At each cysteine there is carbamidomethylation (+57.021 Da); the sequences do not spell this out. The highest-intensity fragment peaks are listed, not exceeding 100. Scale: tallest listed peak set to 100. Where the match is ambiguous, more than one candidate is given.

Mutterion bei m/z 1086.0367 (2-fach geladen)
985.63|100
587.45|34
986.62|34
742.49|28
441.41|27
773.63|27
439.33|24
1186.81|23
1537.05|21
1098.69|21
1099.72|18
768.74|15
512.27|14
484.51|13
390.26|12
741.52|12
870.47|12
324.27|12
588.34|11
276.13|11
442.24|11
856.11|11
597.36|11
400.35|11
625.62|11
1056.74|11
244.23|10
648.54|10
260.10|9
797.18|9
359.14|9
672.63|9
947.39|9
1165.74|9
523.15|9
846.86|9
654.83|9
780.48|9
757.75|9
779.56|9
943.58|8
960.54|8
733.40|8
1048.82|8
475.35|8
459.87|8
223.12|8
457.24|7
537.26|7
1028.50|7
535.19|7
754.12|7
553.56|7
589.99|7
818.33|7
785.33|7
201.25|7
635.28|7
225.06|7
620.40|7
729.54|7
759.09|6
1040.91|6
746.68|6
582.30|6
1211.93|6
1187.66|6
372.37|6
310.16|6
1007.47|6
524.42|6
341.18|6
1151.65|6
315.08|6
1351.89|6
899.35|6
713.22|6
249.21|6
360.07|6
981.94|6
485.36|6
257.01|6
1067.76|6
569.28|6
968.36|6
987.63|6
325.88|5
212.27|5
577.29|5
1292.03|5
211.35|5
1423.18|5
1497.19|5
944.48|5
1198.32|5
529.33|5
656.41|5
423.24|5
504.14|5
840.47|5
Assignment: IYNEDPNNLIPDWPTLEK, high
Mods: none | Chemical formula: C99H147N23O32 | Calculated monoisotopic mass: 2170.0582 Da | Mass error: +0.3 ppm | Explained intensity: 35% | Cleavages seen: 7 of 17 | Organism: Deinococcus radiodurans | Neutral mass: 2170.059 Da | Residues the ladder does not order: I1-D5, P6-N8, P11-D12, P14-L16, E17-K18
Marked peaks: 276.13 = y2, 587.45 = y5, 773.63 = y6, 985.63 = y8, 1098.69 = y9, 1211.93 = y10, 1537.05 = y13, 635.28 = b5, 960.54 = b8, 1186.81 = b10, 372.37 = y3-NH3, 870.47 = y7-H2O, 943.58 = b8-NH3, 249.21 = a2, 588.34 = y5 isotope, 944.48 = b8-NH3 isotope, 986.62 = y8 isotope, 1099.72 = y9 isotope, 1187.66 = b10 isotope

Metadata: Digestion enzyme: trypsin. The fragmentation method was HCD. Fragment m/z values are accurate only to about 0.5.